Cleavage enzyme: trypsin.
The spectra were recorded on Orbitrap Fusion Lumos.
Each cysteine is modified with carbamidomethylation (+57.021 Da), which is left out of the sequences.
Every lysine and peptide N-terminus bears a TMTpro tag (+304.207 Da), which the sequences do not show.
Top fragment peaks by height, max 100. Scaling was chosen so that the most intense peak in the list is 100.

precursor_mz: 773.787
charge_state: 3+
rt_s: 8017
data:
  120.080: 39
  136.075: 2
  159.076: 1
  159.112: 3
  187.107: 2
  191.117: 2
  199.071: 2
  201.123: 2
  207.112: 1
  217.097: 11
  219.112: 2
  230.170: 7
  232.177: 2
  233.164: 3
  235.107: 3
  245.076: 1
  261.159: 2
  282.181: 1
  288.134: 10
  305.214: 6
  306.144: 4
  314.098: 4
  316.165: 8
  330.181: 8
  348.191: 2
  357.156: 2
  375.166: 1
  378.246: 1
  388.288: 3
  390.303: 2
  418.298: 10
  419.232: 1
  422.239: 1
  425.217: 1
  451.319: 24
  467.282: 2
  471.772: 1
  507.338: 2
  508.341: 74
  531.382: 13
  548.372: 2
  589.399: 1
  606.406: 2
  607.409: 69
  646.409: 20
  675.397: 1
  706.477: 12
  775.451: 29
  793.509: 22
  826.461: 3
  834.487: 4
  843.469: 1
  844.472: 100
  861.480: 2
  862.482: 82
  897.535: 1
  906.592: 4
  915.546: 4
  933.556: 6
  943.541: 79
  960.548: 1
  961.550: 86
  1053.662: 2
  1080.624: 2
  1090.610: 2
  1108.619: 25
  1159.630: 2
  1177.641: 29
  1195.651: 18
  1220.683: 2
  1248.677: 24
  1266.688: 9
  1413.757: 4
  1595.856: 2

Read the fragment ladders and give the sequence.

Charge 3+ and m/z 773.787 put the neutral mass of the precursor at 2318.339 Da.

y-ion ladder, read starting at the C-terminus, from H2O plus a proton (19.018):
y1 451.319: +432.301 = K(+304.21)
y2 508.341: +57.022 = G
y3 607.409: +99.068 = V
y4 706.477: +99.068 = V
y5 793.509: +87.032 = S
y6 906.592: +113.083 = L/I
y7 1053.662: +147.070 = F
Delta mass, final y ion to intact peptide (MH+): 1265.68 = a gap of unknown composition

b ladder, read from the N-terminal end, beginning with a proton (1.007):
b1 418.298: +417.291 = L/I with the terminal +304.21
b2 531.382: +113.084 = L/I
b3 646.409: +115.027 = D
b4 775.451: +129.042 = E
b5 862.482: +87.031 = S
b6 961.550: +99.068 = V
b7 1108.619: +147.069 = F
b8 1195.651: +87.032 = S
b9 1266.688: +71.037 = A
b10 1413.757: +147.069 = F

Matched peptide: LLDESVFSAFLSVVGK. Calculated mass: 2318.338 Da. These steps cannot tell L from I.

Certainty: 99%
Labelled peaks: b5-H2O at 844.472 | b6 at 961.550 | b5 at 862.482 | b6-H2O at 943.541 | y2 at 508.341 | y3 at 607.409 | imm F at 120.080 | b8-H2O at 1177.641 | b4 at 775.451 | b7 at 1108.619 | b9-H2O at 1248.677 | y1 at 451.319 | y5 at 793.509 | b3 at 646.409 | b8 at 1195.651 | b2 at 531.382 | y4 at 706.477 | internal FS-H2O at 217.097 | b1 at 418.298 | internal FSA-H2O at 288.134 | b9 at 1266.688 | internal FLS-H2O at 330.181 | a6 at 933.556 | cleaved tag at 305.214 | y6 at 906.592 | b10 at 1413.757 | a5 at 834.487 | internal FSA at 306.144 | internal FS at 235.107 | internal SV-CO at 159.112 | internal FL-CO at 233.164 | internal AF at 219.112 | internal LS at 201.123 | internal AF-CO at 191.117 | internal FL at 261.159 | b7-H2O at 1090.610 | a1 at 390.303 | a7 at 1080.624 | internal SV at 187.107 | internal FLS at 348.191 | b12-H2O at 1595.856 | y7 at 1053.662 | y3-H2O at 589.399 | internal SA at 159.076 | internal DE at 245.076 | internal FS-CO at 207.112